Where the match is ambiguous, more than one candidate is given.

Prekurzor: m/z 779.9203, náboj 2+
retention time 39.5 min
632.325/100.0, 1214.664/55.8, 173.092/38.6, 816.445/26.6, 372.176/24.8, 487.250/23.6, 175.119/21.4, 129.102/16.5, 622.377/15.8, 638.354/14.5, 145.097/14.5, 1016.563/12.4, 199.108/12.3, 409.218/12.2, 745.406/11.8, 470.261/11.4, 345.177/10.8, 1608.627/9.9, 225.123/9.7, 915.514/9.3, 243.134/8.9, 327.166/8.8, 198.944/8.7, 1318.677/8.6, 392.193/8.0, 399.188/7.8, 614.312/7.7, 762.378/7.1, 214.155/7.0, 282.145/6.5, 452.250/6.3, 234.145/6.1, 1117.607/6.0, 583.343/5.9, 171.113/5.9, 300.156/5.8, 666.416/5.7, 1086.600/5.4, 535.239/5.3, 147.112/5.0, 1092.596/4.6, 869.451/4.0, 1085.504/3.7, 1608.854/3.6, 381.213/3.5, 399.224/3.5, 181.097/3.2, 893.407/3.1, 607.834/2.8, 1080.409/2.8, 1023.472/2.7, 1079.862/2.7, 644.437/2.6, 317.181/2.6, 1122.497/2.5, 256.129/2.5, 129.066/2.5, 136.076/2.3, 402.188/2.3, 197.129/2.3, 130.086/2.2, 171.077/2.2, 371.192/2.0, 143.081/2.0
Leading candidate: TAATPTTVAIPTAESK (prob. 99%)
Modifications: none
Chemical formula: C67H115N17O25
Intensity explained: 61%
Observed mass: 1557.826 Da
Peak identities:
632.325/100.0 <y6>, 1214.664/55.8 <y12>, 173.092/38.6 <b2>, 816.445/26.6 <y8>, 372.176/24.8 <unassigned>, 487.250/23.6 <unassigned>, 175.119/21.4 <unassigned>, 129.102/16.5 <y1-H2O>, 622.377/15.8 <unassigned>, 638.354/14.5 <unassigned>, 145.097/14.5 <a2>, 1016.563/12.4 <y10>, 199.108/12.3 <internal-TP>, 409.218/12.2 <unassigned>, 745.406/11.8 <y7>, 470.261/11.4 <internal-PTTVA>, 345.177/10.8 <b4>, 1608.627/9.9 <unassigned>, 225.123/9.7 <unassigned>, 915.514/9.3 <y9>, 243.134/8.9 <unassigned>, 327.166/8.8 <b4-H2O>, 198.944/8.7 <unassigned>, 1318.677/8.6 <unassigned>, 392.193/8.0 <unassigned>, 399.188/7.8 <internal-PTAE>, 614.312/7.7 <y6-H2O>, 762.378/7.1 <unassigned>, 214.155/7.0 <unassigned>, 282.145/6.5 <internal-TPT-H2O>, 452.250/6.3 <unassigned>, 234.145/6.1 <y2>, 1117.607/6.0 <y11>, 583.343/5.9 <internal-PTTVAI>, 171.113/5.9 <internal-VA>, 300.156/5.8 <internal-TPT>, 666.416/5.7 <unassigned>, 1086.600/5.4 <unassigned>, 535.239/5.3 <unassigned>, 147.112/5.0 <y1>, 1092.596/4.6 <unassigned>, 869.451/4.0 <unassigned>, 1085.504/3.7 <unassigned>, 1608.854/3.6 <unassigned>, 381.213/3.5 <unassigned>, 399.224/3.5 <internal-PTTV>, 181.097/3.2 <internal-TP-H2O>, 893.407/3.1 <unassigned>, 607.834/2.8 <y12 2+>, 1080.409/2.8 <unassigned>, 1023.472/2.7 <unassigned>, 1079.862/2.7 <unassigned>, 644.437/2.6 <unassigned>, 317.181/2.6 <a4>, 1122.497/2.5 <unassigned>, 256.129/2.5 <unassigned>, 129.066/2.5 <unassigned>, 136.076/2.3 <unassigned>, 402.188/2.3 <unassigned>, 197.129/2.3 <unassigned>, 130.086/2.2 <y1-NH3>, 171.077/2.2 <unassigned>, 371.192/2.0 <internal-ATPT>, 143.081/2.0 <internal-AA>

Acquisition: Source organism: Schistosoma mansoni. Proteins were subjected to digestion with trypsin.